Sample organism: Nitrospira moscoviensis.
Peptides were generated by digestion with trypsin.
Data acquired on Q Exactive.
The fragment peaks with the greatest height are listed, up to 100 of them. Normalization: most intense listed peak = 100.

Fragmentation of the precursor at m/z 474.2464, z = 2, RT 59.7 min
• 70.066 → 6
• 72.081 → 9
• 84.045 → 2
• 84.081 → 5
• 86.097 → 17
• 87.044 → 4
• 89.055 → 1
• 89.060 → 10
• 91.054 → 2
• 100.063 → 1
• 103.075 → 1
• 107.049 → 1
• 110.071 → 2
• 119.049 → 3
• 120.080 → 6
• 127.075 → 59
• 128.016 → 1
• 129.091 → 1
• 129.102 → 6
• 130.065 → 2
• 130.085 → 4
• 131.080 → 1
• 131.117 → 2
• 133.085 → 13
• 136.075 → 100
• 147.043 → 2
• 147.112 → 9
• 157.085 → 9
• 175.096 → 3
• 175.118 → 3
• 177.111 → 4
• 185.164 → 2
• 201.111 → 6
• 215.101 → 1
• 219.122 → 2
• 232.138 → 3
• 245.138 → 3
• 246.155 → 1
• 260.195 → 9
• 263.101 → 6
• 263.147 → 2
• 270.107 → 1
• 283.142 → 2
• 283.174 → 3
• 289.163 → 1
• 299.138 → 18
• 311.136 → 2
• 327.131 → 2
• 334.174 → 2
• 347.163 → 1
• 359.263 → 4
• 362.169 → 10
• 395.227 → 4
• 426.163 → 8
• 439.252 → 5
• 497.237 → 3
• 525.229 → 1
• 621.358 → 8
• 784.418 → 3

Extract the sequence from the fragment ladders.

At charge 2+, a precursor m/z of 474.2464 gives a neutral mass of 946.478 Da.

y ladder (C-terminus first), start = water + proton (19.018):
y1 147.112: +128.094 = K
y2 260.195: +113.083 = L/I
y3 359.263: +99.068 = V
y5 621.358: +262.095 = maybe D + F, or M + M; order not shown
y6 784.418: +163.060 = Y
Last y ion to whole peptide (MH+): 163.07 = Y

Reading, N- to C-terminus: YY<gap 262.095>VLK (unresolved stretches are given as masses). L stands for leucine or isoleucine, which have the same mass.

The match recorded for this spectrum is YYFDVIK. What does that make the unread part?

FD weighs 262.095, for the gap of 262.095.
Peptide mass: 946.480 Da (calculated).

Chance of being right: 99%
Interpreted peaks: 72.081 is imm V, 84.081 is imm K-NH3, 86.097 is imm L/I, 120.080 is imm F, 129.102 is y1-H2O, 130.085 is y1-NH3, 136.075 is imm Y, 147.112 is y1, 215.101 is internal DV, 260.195 is y2, 263.101 is internal FD, 283.142 is internal YF-CO, 299.138 is a2, 311.136 is internal YF, 327.131 is b2, 359.263 is y3, 362.169 is internal FDV, 426.163 is internal YFD, 525.229 is internal YFDV, 621.358 is y5, 784.418 is y6